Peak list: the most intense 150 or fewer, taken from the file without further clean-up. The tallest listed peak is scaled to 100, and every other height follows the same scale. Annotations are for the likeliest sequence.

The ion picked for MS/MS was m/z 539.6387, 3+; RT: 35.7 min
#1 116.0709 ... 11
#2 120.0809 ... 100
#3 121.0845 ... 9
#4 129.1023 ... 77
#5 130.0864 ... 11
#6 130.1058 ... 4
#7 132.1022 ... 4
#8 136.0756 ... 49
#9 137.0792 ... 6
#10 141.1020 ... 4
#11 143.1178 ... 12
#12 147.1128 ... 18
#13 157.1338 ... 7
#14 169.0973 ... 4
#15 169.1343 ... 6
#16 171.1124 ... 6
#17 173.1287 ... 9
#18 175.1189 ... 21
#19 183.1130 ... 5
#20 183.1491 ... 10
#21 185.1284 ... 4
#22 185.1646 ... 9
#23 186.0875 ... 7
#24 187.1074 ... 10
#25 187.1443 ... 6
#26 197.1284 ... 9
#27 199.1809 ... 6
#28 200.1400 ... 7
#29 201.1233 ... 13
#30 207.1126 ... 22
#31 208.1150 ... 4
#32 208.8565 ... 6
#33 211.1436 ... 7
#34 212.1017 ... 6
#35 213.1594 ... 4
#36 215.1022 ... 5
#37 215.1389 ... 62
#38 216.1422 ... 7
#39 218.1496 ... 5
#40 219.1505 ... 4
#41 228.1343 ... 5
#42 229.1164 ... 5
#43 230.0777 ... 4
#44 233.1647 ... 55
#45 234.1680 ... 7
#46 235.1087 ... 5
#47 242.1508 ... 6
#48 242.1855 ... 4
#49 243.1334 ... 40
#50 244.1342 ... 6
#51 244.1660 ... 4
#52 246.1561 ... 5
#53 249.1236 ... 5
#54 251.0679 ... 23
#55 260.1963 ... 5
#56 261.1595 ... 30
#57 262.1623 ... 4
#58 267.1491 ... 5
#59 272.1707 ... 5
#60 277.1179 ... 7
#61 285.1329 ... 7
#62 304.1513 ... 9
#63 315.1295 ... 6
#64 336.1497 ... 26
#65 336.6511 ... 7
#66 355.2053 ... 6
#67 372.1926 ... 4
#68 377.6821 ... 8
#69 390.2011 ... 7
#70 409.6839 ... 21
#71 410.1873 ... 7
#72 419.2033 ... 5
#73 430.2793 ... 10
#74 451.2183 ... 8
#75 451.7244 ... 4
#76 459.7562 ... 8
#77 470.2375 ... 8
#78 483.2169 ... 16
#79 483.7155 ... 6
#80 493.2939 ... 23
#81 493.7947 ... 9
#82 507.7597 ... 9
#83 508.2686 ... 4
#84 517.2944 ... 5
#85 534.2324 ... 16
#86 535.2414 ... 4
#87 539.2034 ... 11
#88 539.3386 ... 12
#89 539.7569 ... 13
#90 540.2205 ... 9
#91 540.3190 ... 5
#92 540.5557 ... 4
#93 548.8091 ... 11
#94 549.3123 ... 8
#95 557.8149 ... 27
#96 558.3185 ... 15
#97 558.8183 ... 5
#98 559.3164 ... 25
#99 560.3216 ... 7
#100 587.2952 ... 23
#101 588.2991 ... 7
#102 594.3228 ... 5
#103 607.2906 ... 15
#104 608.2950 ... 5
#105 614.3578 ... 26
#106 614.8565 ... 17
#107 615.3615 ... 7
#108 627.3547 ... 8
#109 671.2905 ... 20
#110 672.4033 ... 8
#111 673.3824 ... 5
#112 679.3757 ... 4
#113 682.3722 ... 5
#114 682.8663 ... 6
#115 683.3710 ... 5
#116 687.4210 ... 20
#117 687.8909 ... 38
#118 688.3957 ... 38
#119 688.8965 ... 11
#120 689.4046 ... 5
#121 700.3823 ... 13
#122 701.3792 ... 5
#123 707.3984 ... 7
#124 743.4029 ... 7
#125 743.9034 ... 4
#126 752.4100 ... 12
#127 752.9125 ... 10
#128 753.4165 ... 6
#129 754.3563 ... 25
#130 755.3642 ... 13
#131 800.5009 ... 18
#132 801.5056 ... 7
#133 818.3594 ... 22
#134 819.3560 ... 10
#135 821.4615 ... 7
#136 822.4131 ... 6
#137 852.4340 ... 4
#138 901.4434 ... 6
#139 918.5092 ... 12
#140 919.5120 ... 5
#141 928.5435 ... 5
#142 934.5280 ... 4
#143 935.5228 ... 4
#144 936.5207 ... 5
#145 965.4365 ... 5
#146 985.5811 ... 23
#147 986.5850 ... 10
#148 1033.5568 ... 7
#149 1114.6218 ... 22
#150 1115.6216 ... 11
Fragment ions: 175.12 = y1, 246.16 = y2, 430.28 = y4, 559.32 = y5, 687.42 = y6, 800.50 = y7, 985.58 = y9, 493.29 = y9++, 1114.62 = y10, 557.81 = y10++, 614.36 = y11++, 687.89 = y12++, 752.41 = y13++, 243.13 = b2, 390.20 = b3, 594.32 = b10++, 548.81 = y10-H2O++, 679.38 = y12-NH3++, 743.40 = y13-H2O++, 372.19 = b3-H2O, 215.14 = a2, 315.13 = internal-EGQ, 120.08 = imm. F, 121.08 = imm. F M+1, 216.14 = a2 M+1, 244.13 = b2 M+1, 493.79 = y9++ M+1, 549.31 = y10-H2O++ M+1, 558.32 = y10++ M+1, 558.82 = y10++ M+2, 560.32 = y5 M+1, 614.86 = y11++ M+1, 615.36 = y11++ M+2, 688.40 = y12++ M+1, 688.90 = y12++ M+2, 689.40 = y12++ M+3, 743.90 = y13-H2O++ M+1, 752.91 = y13++ M+1, 753.42 = y13++ M+2, 801.51 = y7 M+1, 986.59 = y9 M+1, 1115.62 = y10 M+1
Candidate sequences: {"LEFLEGQLKEAIAR": 0.99}
Modified residues: none | Elemental formula: C73H121N19O22 | Calculated mass: 1615.8934 Da | Mass error: +0.6 ppm | Intensity explained: 40% | Backbone bonds with an ion: 11 of 13 | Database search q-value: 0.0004 | Neutral mass: 1615.894 Da

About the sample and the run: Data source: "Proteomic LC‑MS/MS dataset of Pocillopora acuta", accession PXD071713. Material from Pocillopora acuta was analysed. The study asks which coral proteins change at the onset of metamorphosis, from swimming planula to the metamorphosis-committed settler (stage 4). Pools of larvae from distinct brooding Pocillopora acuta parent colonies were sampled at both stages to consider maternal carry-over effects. The enzyme used for digestion was trypsin. The measurements used Q Exactive HF as the mass spectrometer and HCD for fragmentation.